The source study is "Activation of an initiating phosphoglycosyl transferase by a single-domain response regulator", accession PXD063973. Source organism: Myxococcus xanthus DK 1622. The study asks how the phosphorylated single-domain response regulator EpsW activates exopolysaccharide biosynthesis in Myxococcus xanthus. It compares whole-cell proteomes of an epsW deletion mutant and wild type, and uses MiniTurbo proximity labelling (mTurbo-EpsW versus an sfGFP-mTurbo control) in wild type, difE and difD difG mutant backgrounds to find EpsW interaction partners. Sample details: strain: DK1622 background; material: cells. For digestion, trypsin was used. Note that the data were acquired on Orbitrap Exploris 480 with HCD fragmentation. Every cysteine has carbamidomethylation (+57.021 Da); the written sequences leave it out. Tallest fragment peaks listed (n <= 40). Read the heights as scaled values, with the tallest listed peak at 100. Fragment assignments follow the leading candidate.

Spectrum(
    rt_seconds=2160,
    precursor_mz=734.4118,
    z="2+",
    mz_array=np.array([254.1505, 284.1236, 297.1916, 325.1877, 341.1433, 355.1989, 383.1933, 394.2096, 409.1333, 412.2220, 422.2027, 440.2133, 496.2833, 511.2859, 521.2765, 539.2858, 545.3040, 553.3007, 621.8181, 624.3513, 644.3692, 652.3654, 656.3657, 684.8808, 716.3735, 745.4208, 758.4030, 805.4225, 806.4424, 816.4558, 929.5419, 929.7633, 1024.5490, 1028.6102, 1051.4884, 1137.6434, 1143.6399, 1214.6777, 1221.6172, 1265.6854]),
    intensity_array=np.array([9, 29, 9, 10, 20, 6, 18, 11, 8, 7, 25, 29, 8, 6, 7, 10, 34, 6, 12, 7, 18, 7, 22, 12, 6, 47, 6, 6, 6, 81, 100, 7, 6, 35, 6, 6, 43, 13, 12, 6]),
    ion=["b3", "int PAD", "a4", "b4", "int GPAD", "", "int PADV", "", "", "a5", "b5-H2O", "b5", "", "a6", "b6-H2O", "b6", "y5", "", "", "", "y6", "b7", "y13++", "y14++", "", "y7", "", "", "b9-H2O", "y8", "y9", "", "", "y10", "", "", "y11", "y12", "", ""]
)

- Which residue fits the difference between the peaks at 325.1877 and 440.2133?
  A residue mass of 115.0269, that of aspartate (D), matches the observed gap of 115.0256.

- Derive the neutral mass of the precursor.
  It comes to 1466.809 Da, via (m/z − 1.00728) × 2.

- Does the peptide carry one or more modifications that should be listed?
  No, none.

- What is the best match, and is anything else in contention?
  VGPADVLATVGALER
Reliability: 0.99

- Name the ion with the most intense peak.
  mz=929.5419; ion=y9; description=the last 9 residues (LATVGALER), charge 1+

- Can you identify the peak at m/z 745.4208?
  Ion: y7. m/z: 745.4208. Corresponds to the last 7 residues (TVGALER), charge 1+.

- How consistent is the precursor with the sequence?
  The deviation from the calculated m/z of 734.4119 is -0.2 ppm.